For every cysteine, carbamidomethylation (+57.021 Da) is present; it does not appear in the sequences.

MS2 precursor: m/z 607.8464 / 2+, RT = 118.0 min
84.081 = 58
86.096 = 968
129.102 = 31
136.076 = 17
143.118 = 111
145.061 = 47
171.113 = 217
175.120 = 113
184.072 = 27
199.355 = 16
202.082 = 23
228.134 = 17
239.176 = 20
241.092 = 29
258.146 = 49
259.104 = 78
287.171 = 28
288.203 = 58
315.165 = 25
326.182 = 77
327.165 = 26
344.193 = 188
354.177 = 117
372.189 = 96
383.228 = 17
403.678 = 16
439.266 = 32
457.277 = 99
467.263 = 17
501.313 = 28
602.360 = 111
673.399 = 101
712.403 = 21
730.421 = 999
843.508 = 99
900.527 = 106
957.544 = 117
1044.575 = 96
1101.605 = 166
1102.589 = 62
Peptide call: IGSGGIGATNVLR (prob. 99%)
Precursor error: +0.3 ppm; Share of listed intensity explained: 89%; Bond coverage: 11 of 12; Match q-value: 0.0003; Source protein: Glycerol-3-phosphate acyltransferase (plsY, O26039)
Assigned peaks: immonium L/I at 86.096; a_2 at 143.118; int. GS at 145.061; b_2 at 171.113; y_1 at 175.120; int. GSG-H2O at 184.072; int. GSG at 202.082; int. GGI at 228.134; b_3 at 258.146; int. GSGG at 259.104; a_4 at 287.171; y_2 at 288.203; b_4 at 315.165; a_5 at 344.193; b_5-H2O at 354.177; b_5 at 372.189; b_6-H2O at 467.263; y_4 at 501.313; y_5 at 602.360; y_6 at 673.399; y_7-H2O at 712.403; y_7 at 730.421; y_8 at 843.508; y_9 at 900.527; y_10 at 957.544; y_11 at 1044.575; y_12 at 1101.605

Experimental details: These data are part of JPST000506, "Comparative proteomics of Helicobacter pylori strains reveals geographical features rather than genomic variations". The sample: organism: Helicobacter pylori. Proteins were proteolysed with trypsin.